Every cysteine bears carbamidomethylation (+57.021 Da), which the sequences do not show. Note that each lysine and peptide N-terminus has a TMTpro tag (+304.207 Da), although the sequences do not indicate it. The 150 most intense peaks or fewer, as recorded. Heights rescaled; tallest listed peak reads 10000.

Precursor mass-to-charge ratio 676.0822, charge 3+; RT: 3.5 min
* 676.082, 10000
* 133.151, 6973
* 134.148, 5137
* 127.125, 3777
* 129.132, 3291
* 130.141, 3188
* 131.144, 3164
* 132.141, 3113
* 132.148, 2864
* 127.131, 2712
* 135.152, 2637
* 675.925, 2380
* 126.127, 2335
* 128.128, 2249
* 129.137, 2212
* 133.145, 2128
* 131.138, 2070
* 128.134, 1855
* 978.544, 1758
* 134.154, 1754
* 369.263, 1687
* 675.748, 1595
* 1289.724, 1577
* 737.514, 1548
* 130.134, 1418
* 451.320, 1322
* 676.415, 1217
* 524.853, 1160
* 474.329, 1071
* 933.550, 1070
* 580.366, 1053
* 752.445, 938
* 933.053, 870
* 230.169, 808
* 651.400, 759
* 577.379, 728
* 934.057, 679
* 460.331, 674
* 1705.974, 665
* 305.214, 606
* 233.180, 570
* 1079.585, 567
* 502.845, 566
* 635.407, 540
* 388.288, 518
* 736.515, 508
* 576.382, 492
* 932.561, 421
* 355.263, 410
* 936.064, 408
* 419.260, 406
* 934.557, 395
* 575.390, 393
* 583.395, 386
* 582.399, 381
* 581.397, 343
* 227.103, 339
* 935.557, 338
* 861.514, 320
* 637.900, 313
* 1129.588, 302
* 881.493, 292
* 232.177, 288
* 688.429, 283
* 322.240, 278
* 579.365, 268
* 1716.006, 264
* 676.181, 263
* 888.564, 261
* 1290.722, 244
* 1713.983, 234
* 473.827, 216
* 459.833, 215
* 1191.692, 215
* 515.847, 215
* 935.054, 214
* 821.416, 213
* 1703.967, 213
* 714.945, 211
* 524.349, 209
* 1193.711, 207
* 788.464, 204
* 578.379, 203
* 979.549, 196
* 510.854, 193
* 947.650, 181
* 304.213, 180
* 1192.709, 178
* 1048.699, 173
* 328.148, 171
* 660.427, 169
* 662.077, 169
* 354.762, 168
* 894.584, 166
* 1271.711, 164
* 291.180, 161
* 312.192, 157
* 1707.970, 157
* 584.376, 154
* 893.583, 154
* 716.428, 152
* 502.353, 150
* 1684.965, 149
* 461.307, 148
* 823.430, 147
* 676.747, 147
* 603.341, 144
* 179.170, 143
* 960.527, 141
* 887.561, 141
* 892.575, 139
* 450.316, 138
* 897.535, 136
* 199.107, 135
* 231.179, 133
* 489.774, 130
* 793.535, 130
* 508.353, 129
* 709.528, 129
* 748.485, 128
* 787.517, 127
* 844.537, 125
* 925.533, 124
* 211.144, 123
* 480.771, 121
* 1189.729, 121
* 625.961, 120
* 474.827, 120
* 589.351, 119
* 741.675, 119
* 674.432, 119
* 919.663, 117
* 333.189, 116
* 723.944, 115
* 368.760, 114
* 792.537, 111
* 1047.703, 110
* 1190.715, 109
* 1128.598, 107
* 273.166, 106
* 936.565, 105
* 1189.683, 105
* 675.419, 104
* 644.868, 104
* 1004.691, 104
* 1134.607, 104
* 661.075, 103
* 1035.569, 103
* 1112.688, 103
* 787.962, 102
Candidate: KPITPETAEK
Match confidence: near certain, 99%
Modifications: only the fixed ones | Chemical formula: C73[13C]21H159N15[15N]6O26 | Monoisotopic mass: 2025.2292 Da | Mass error: -2.2 ppm | Explained intensity: 75% | Bonds covered: 8 of 9 | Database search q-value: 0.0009 | Protein match: Cell division control protein 42 homolog (CDC42, P60953) | Residues: 135-144 | Species: Homo sapiens | Precursor neutral mass: 2025.225 Da
Annotation: 451.320 (y1), 580.366 (y2), 651.400 (y3), 752.445 (y4), 881.493 (y5), 978.544 (y6), 489.774 (y6 2+), 1079.585 (y7), 1289.724 (y9), 737.514 (b1), 369.263 (b1 2+), 947.650 (b3), 474.329 (b3 2+), 1048.699 (b4), 524.853 (b4 2+), 637.900 (b6 2+), 688.429 (b7 2+), 723.944 (b8 2+), 788.464 (b9 2+), 960.527 (y6-H2O), 480.771 (y6-H2O 2+), 1271.711 (y9-H2O), 515.847 (b4-H2O 2+), 714.945 (b8-H2O 2+), 709.528 (a1), 919.663 (a3), 676.082 (p 3+), 199.107 (int. TP), 211.144 (int. PI), 227.103 (int. PE), 312.192 (int. PIT), 328.148 (int. TPE), 305.214 (cleaved tag), 126.127 (tag reporter), 127.125 (tag reporter), 127.131 (tag reporter), 128.128 (tag reporter), 128.134 (tag reporter), 129.132 (tag reporter), 129.137 (tag reporter), 130.134 (tag reporter), 130.141 (tag reporter), 131.138 (tag reporter), 131.144 (tag reporter), 132.141 (tag reporter), 132.148 (tag reporter), 133.145 (tag reporter), 133.151 (tag reporter), 134.148 (tag reporter), 134.154 (tag reporter), 135.152 (tag reporter), 474.827 (b3 2+ iso1), 676.415 (p 3+ iso1), 676.747 (p 3+ iso2), 979.549 (y6 iso1), 1290.722 (y9 iso1)

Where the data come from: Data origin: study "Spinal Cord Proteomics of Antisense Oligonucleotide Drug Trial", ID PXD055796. The sample derives from Homo sapiens. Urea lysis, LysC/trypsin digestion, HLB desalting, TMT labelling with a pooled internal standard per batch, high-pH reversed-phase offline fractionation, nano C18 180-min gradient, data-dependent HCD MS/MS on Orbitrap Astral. Recorded for this sample: run type: fraction series; material: spinal cord tissue; extract: high-pH reversed-phase peptide fraction; fraction: 05. The protease used was trypsin. Instrument: Orbitrap Astral, HCD.